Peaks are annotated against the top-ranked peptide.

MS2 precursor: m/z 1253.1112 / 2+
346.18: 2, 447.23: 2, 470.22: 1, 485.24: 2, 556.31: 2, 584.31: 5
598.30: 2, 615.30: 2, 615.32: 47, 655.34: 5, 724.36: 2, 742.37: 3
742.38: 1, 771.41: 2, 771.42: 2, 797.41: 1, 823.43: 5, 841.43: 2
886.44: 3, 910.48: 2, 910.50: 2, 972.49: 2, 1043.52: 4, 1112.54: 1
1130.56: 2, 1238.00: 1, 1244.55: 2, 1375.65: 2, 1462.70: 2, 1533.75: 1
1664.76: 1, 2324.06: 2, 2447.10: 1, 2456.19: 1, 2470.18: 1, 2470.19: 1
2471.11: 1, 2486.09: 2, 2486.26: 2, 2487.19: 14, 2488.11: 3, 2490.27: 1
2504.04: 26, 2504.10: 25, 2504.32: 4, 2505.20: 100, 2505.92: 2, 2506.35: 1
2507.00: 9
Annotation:
346.18  y3+ +GNR
447.23  y4+ +T
615.32  y6+ +PA
771.41  y8+ +GV
886.44  y9+ +D
1375.65  y13+
1462.70  y14+ +S
1533.75  y15+ +A
1664.76  y16+ +M
485.24  b6+
584.31  b7+ +V
655.34  b8+ +A
742.37  b9+ +S
841.43  b10+ +V
972.49  b11+ +M
1043.52  b12+ +A
1130.56  b13+ +S
598.30  y6-NH3+
724.36  b9-H2O+
823.43  b10-H2O+
1112.54  b13-H2O+
556.31  a7+
2505.20  prec+
Proposed peptides:
1. AAVDAGVASVMASFNEVDGVPATGNR	confident
Modified residues: none
Calculated mass: 2504.1966 Da
Precursor mass error: +4.5 ppm
Backbone bonds with an ion: 13 of 25
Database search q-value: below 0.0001
From protein: Periplasmic beta-glucosidase (bglX, A0A3M7L6Z4)
Species: Chryseobacterium nematophagum
Observed mass: 2504.208 Da

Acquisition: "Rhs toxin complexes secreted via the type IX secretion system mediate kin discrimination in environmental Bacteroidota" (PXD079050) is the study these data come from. The sample comes from Chryseobacterium nematophagum. Recorded for this sample: material: culture supernatant (secreted proteins); time: overnight culture; extract: TCA precipitation. Enzymatic digestion was performed using trypsin. Mass spectrometer used: timsTOF HT.